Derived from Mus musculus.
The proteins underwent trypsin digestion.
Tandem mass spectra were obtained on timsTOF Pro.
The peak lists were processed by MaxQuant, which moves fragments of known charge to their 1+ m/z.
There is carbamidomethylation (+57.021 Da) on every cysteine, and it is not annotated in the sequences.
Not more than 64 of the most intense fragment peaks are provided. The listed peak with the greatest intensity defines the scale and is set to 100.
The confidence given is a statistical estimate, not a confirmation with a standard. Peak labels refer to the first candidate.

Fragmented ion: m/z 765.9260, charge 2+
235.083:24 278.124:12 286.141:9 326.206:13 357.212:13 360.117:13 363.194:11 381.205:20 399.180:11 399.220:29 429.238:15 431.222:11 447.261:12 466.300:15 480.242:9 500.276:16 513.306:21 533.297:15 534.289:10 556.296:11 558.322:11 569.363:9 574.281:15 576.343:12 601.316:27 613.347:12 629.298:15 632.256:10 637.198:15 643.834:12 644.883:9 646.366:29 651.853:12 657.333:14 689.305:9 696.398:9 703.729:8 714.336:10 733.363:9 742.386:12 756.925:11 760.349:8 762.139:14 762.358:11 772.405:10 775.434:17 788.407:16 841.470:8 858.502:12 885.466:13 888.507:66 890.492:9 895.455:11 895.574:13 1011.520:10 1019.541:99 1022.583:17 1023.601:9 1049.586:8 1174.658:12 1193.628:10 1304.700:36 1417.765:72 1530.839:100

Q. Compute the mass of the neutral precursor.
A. 1529.837 Da, i.e. (m/z − 1.00728) × 2.

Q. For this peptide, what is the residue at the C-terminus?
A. Lysine, written K.

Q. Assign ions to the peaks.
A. 533.30 is y5 | 646.37 is y6 | 775.43 is y7 | 888.51 is y8 | 1019.54 is y9 | 1417.77 is y13 | 399.22 is b4 | 885.47 is b8 | 429.24 is y4-NH3 | 651.85 is y12-H2O^2 | 756.93 is p-H2O^2 | 1530.84 is p | 286.14 is int(PTS)

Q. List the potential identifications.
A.
- LPTSIMLEISDALK - 0.99